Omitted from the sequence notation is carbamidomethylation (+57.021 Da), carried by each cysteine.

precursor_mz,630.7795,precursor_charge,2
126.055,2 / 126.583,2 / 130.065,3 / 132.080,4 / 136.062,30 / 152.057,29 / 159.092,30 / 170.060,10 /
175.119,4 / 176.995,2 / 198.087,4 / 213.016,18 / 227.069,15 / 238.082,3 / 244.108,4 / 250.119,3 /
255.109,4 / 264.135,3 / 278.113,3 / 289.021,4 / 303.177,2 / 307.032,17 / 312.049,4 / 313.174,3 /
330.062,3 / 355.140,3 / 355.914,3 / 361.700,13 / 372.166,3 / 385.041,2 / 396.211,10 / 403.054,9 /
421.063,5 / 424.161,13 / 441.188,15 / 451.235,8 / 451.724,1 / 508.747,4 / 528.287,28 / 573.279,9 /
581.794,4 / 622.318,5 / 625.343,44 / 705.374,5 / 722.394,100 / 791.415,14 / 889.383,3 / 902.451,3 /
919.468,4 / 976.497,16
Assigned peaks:
y1 +R: 175.119
y2 +Q: 303.177
y4 +PQ: 528.287
y5 +P: 625.343
y5++: 313.174
y6 +P: 722.394
y6++: 361.700
b2 +WG: 244.108
b3 +Q: 372.166
y6-NH3: 705.374
y7-H3PO4: 791.415
y7-H3PO4++: 396.211
y8-H3PO4: 919.468
y9-H3PO4: 976.497
b3-NH3: 355.140
b4-H3PO4: 441.188
prec-H3PO4++: 581.794
immonium W: 159.092
Candidates, best first: {"WGQS[Phospho]PPPQQR": 0.99}
Mods: phosphorylation on S4; Formula: C52H78N17O18P; Intensity explained: 57%; Bond coverage: 7 of 9; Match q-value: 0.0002; From protein: Peroxisome proliferator-activated receptor gamma coactivator-related protein 1 (PPRC1, Q5VV67); Residues: 234-243; Order not fixed by the main ion series: W1-G2, P7-Q8

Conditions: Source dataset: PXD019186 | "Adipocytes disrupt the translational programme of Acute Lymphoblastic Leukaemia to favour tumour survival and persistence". Source organism: Homo sapiens. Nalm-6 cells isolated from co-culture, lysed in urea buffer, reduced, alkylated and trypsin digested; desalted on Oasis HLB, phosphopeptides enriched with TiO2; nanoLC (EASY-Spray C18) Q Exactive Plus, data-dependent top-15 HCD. Conditions of this sample: strain: Nalm-6; material: leukaemia cells isolated from co-culture; health: acute lymphoblastic leukaemia; medium: RPMI 1640 with 10% FBS; extract: phosphopeptides (TiO2 enrichment). Cleaved with trypsin.